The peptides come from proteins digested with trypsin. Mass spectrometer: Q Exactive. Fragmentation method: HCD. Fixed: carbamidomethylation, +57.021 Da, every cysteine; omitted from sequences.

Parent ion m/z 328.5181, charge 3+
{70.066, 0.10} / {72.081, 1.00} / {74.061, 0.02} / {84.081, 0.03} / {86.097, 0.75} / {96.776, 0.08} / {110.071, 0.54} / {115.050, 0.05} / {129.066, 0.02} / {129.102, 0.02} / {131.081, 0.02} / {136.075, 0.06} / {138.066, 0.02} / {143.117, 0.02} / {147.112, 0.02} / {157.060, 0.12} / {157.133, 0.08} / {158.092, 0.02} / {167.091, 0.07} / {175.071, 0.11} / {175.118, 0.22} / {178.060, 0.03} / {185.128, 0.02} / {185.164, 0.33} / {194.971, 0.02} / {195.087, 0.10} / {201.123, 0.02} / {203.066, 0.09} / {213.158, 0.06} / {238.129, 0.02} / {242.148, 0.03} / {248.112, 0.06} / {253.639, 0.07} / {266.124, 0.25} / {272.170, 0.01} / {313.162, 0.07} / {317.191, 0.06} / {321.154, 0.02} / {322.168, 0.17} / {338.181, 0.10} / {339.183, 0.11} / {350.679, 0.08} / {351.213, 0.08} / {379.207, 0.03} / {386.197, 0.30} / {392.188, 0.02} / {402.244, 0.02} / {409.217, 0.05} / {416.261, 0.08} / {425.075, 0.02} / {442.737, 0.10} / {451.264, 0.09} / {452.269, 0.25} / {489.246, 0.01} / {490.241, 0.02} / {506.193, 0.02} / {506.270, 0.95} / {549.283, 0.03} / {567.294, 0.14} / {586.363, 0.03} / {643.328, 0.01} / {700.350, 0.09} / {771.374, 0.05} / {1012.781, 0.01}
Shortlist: {"VLAGHPAYR": "99%"}
Chemical formula: C45H70N14O11 | Calculated monoisotopic mass: 982.5348 Da | Error: -2.4 ppm | Share of listed intensity explained: 76% | Bonds covered: 8 of 8 | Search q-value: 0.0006
Labelled peaks: imm. P (70.066), imm. V (72.081), imm. L/I (86.097), imm. H (110.071), internal-AG (129.066), imm. Y (136.075), internal-LA-CO (157.133), y1-NH3 (158.092), internal-GH-CO (167.091), y1 (175.118), internal-LA (185.128), a2 (185.164), internal-GH (195.087), b2 (213.158), internal-LAG (242.148), y4^2 (253.639), internal-AGH (266.124), y2-NH3 (321.154), y5^2 (322.168), y2 (338.181), y6^2 (350.679), internal-LAGH (379.207), y7^2 (386.197), y3-NH3 (392.188), y3 (409.217), y8^2 (442.737), y4-NH3 (489.246), y4 (506.270), y5 (643.328), y6 (700.350)